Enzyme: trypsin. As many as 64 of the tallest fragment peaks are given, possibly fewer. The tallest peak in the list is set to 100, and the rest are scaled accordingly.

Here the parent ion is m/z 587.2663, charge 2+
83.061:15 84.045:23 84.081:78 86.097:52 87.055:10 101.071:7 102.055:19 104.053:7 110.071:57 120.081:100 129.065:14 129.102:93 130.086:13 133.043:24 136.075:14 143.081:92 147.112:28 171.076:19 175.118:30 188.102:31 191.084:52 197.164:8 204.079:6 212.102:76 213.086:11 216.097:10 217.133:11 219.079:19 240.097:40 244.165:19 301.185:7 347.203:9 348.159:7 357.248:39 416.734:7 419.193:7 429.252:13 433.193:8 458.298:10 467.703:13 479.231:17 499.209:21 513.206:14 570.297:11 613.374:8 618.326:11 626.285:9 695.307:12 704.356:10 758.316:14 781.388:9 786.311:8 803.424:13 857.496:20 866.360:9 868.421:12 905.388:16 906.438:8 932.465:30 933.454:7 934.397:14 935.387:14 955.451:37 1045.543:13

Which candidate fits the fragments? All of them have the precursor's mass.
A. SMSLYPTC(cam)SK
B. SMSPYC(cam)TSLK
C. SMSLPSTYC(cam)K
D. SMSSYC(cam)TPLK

D, i.e. SMSSYC(cam)TPLK. Matching b and y ions: 5 for A, 4 for B, 5 for C and 8 for D.

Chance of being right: 99%
Assignments:
y1-H2O+	129.102
imm(K-NH3)	84.081
a2+	191.084
imm(L/I)	86.097
y3+	357.248
y8+	955.451
y1+	147.112
imm(C(cam))	133.043
b2+	219.079
imm(Y)	136.075
y1-NH3+	130.086
y7+	868.421
y5+	618.326
y4+	458.298
y6+	781.388
imm(M)	104.053